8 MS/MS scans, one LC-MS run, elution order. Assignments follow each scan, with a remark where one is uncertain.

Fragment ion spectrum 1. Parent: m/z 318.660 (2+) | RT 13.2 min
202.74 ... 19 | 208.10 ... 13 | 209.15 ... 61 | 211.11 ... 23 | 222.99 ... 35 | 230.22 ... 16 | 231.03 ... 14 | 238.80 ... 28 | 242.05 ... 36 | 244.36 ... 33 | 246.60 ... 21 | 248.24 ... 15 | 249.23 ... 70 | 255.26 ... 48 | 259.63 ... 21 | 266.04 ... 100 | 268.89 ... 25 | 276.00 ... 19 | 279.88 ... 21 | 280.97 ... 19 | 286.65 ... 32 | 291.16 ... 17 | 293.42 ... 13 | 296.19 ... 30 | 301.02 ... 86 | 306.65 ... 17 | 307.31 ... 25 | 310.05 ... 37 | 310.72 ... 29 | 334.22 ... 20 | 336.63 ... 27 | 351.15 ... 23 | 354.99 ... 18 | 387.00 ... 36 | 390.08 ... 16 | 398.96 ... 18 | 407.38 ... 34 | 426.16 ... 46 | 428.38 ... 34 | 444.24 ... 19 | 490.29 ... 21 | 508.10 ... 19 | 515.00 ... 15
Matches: unknown

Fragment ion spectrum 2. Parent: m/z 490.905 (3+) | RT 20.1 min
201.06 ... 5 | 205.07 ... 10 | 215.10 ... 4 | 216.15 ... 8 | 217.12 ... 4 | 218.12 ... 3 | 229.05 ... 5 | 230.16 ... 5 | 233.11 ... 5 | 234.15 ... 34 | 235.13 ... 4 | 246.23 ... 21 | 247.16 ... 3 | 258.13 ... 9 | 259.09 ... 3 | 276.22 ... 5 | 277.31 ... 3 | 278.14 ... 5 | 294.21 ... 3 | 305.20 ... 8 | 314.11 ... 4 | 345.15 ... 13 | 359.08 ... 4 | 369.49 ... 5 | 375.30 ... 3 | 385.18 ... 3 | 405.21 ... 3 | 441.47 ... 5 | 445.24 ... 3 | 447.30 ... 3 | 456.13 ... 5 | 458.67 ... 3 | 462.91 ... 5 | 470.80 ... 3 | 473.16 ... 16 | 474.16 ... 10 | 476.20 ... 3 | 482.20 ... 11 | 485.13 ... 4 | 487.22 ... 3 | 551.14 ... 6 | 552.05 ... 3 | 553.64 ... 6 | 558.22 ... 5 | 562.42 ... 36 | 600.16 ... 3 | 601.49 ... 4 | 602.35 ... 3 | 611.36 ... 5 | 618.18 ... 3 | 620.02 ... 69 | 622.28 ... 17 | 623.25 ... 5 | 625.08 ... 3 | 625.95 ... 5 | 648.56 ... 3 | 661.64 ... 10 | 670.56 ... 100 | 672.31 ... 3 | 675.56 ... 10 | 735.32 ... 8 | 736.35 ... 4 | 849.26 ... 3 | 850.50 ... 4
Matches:
1) MTDFSRDESVKR (0.90)
Elemental formula: C60H99N19O22S | Protein's organism: Bacillus subtilis
Identified fragments: 205.07 a2; 233.11 b2; 562.42 y9(2+); 620.02 y10(2+); 661.64 y11-H2O(2+) or y11-NH3(2+); 670.56 y11(2+)

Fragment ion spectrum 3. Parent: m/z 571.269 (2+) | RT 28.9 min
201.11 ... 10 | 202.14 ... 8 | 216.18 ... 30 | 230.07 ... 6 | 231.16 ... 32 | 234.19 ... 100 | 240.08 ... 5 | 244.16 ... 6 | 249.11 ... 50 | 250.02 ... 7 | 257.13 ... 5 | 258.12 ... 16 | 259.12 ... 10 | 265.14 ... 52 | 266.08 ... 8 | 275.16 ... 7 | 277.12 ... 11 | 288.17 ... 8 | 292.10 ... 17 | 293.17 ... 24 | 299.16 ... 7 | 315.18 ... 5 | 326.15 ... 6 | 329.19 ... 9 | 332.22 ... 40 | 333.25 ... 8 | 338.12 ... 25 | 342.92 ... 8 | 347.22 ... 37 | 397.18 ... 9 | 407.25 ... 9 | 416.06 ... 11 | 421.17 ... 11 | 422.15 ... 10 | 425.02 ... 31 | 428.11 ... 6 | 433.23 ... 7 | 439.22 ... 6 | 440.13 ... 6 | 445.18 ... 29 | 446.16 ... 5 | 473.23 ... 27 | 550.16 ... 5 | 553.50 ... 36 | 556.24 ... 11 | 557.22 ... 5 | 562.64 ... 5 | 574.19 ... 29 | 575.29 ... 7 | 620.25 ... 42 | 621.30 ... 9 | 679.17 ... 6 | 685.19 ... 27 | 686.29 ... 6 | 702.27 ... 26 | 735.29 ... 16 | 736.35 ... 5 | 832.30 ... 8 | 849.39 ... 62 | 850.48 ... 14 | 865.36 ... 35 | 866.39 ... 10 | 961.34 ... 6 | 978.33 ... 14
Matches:
1) YENDFGQIR (0.98)
Elemental formula: C50H72N14O17 | Protein's organism: Bacillus subtilis
Identified fragments: 265.14 a2; 275.16 b2-H2O; 288.17 y2; 293.17 b2; 425.02 y7(2+); 473.23 y4; 620.25 y5; 621.30 y5+i; 735.29 y6; 736.35 y6+i; 832.30 y7-NH3; 849.39 y7; 850.48 y7+i; 961.34 y8-NH3; 978.33 y8

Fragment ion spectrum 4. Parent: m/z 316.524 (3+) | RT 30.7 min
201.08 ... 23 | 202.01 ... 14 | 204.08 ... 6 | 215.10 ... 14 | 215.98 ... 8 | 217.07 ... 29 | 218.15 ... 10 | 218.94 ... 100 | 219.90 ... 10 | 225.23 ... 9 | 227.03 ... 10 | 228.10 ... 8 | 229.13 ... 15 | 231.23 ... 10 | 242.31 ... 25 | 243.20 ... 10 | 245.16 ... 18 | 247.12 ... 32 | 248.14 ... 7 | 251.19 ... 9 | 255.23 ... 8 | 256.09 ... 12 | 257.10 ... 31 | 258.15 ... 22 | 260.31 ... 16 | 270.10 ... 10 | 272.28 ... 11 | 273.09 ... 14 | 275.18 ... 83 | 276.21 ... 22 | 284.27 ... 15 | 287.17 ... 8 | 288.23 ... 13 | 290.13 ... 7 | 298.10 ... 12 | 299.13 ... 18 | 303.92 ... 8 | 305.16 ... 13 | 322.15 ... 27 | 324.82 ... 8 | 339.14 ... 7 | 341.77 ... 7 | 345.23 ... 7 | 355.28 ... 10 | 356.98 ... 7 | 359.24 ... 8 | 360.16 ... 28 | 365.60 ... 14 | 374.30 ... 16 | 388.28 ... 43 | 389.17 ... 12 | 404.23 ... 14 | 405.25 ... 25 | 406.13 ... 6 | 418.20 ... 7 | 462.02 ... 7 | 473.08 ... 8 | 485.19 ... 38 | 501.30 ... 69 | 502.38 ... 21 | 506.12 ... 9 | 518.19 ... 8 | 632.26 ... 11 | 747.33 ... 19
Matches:
1) SIDMLIKK (0.80)
Identified fragments: 201.08 b2; 251.19 y4(2+); 257.10 y2-H2O; 275.18 y2; 298.10 b3-H2O; 374.30 y6(2+); 388.28 y3; 389.17 y3+i; 501.30 y4; 502.38 y4+i; 747.33 y6

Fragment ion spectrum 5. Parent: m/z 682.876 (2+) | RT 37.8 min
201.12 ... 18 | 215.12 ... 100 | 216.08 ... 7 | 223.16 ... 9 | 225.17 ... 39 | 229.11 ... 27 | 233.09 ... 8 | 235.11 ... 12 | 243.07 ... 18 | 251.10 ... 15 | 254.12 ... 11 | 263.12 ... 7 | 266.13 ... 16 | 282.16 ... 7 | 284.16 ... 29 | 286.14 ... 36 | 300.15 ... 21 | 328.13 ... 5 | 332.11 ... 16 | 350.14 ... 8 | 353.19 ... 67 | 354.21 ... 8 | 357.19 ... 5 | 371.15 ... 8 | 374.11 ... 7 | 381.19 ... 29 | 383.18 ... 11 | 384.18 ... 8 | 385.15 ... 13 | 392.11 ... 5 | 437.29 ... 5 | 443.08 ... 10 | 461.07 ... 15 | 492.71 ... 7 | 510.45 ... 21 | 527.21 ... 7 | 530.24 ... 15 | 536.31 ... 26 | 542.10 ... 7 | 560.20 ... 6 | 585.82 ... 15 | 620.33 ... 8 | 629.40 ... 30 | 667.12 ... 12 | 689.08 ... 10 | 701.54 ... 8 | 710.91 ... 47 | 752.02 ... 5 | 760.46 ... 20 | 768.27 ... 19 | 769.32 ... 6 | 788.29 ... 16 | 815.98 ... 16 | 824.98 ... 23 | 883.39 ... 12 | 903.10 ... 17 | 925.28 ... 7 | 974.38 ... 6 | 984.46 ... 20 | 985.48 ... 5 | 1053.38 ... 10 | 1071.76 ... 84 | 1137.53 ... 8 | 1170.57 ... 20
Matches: no peptide assigned

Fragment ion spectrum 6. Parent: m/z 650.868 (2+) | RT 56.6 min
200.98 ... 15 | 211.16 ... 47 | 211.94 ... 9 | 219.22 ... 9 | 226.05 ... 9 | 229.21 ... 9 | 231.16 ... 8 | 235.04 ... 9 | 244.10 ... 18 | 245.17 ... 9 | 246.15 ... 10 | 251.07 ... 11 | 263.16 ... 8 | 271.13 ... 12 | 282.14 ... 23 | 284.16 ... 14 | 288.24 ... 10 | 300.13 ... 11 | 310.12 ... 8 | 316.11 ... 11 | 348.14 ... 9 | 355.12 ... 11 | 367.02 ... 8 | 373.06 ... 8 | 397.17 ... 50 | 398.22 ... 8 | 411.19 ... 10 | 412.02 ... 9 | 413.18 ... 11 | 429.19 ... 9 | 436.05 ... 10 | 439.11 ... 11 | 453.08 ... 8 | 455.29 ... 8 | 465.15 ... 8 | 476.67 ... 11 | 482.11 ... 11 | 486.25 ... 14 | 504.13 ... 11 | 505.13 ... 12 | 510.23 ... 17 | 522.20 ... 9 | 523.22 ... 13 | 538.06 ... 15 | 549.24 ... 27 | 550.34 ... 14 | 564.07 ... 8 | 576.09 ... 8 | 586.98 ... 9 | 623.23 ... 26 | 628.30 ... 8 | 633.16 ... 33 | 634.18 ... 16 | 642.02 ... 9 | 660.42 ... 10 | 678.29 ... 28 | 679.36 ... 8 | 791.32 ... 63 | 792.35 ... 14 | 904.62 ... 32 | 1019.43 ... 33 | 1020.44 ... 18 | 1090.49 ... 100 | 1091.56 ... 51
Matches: unidentified

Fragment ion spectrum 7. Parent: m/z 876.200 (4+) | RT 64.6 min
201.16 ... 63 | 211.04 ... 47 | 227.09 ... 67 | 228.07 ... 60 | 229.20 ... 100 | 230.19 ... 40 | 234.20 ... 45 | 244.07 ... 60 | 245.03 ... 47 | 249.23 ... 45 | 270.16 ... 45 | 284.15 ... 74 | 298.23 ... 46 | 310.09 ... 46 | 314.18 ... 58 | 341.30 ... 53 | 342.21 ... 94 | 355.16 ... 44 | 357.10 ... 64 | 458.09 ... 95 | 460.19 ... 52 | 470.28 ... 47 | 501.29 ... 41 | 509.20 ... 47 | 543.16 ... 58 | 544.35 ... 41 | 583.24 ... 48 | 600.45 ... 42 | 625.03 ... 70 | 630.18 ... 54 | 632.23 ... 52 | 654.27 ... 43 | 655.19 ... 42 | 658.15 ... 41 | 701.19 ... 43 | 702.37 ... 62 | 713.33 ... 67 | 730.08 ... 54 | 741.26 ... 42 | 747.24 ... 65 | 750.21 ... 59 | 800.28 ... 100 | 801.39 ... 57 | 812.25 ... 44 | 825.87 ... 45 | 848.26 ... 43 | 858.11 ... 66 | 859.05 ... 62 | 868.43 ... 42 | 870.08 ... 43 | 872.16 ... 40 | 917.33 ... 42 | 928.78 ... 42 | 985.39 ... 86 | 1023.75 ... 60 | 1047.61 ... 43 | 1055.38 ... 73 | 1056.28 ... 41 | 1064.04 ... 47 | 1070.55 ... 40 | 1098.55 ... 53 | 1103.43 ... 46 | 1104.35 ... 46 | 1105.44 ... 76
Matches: unassigned

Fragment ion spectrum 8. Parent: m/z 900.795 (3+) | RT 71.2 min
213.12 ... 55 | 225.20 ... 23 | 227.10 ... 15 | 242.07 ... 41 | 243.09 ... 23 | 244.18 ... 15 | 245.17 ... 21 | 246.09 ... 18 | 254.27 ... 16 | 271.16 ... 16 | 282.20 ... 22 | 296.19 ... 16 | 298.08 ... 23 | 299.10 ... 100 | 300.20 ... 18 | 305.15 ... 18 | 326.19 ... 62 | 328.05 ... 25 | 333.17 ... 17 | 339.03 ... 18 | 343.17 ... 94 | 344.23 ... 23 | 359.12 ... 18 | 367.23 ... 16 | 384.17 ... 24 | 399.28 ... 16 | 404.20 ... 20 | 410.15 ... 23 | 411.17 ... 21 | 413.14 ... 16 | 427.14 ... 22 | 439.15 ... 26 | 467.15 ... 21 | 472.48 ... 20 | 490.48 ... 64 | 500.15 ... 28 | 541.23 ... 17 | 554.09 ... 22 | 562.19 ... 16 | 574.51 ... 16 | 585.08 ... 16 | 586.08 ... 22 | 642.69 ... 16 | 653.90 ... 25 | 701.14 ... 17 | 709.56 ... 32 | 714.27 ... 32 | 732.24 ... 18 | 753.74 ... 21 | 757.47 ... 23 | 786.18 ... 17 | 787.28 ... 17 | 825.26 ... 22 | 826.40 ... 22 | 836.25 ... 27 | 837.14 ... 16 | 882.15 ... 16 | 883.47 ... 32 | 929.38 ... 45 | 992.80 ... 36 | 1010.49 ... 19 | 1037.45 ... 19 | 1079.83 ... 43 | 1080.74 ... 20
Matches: not identified

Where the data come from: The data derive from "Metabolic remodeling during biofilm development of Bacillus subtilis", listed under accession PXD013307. Taxonomy: Bacillus subtilis subsp. subtilis NCIB 3610 = ATCC 6051 = DSM 10. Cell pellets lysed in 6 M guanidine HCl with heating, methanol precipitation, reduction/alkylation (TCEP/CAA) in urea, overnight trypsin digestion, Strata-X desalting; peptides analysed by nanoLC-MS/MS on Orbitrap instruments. Sample details: strain: NCIB 3610; material: pellicle biofilm cells; time: 28 h. Digestion: trypsin. The fragments were produced by HCD. Expect fragment mass errors of up to 0.5 m/z.